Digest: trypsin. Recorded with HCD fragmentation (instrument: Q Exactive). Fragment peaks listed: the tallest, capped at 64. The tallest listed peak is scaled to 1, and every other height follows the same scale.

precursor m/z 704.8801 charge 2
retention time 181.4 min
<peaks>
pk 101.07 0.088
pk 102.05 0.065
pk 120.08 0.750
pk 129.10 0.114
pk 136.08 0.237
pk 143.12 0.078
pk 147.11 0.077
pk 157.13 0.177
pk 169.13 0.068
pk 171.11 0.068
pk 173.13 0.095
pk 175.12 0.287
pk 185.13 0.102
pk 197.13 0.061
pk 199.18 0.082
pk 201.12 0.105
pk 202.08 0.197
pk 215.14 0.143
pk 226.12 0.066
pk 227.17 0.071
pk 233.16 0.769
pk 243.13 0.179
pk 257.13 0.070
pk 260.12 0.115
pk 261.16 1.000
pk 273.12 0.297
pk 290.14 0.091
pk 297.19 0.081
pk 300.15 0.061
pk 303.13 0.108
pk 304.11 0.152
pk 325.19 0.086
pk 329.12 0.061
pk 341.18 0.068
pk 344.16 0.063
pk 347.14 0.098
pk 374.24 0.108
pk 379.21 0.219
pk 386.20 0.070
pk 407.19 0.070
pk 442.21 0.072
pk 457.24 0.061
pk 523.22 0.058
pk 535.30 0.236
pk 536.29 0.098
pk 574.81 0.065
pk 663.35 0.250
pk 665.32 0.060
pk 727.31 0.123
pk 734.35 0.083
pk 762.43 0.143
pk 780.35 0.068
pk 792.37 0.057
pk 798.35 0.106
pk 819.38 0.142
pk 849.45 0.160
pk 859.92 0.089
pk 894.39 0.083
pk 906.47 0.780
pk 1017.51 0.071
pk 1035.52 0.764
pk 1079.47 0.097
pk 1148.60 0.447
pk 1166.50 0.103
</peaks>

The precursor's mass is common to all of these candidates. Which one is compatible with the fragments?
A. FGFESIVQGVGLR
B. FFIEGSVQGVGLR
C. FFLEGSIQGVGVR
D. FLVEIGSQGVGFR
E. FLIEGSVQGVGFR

FLIEGSVQGVGFR, candidate E. Counting the matched b and y ions gives 1 for A, 1 for B, 1 for C, 7 for D and 12 for E.

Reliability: very strong, 99%
Peaks accounted for: 101.07: Imm-Q; 102.05: Imm-E; 120.08: Imm-F; 175.12: y1; 199.18: internal LI-28; 215.14: internal IE-28; 227.17: internal LI; 233.16: a2; 243.13: internal IE; 261.16: b2; 300.15: internal IEG; 374.24: b3; 379.21: y3; 535.30: y5; 574.81: y11^2; 663.35: y6; 762.43: y7; 849.45: y8; 906.47: y9; 1017.51: y10-18; 1035.52: y10; 1148.60: y11